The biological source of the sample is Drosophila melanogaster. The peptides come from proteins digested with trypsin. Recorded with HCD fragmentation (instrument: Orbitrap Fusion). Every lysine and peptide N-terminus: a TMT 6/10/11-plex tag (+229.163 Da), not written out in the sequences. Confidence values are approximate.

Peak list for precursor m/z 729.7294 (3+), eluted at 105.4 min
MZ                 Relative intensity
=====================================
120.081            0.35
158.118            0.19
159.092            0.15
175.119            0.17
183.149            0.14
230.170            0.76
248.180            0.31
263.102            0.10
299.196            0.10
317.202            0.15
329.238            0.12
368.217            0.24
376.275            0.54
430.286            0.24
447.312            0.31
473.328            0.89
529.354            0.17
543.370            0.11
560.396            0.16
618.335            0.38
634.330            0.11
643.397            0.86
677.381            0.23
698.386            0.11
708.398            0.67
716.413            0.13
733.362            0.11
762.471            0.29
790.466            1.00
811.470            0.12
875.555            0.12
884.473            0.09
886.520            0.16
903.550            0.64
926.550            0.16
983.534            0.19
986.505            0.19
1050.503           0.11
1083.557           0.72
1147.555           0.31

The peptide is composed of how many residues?
Residue count: 17.

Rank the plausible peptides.
VTVNFLHPGM[+15.9949]IDSGIWR (probable, 90%)

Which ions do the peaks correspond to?
120.08,imm F
159.09,imm W
175.12,y1+
230.17,whole tag
329.24,b1+
430.29,b2+
529.35,b3+
618.34,y5+
643.40,b4+
733.36,y6+
762.47,a5+
790.47,b5+
875.56,a6+
886.52,b6-NH3+
903.55,b6+
986.51,y9-CH4SO+
1050.50,y9+
1083.56,y10-CH4SO+
1147.56,y10+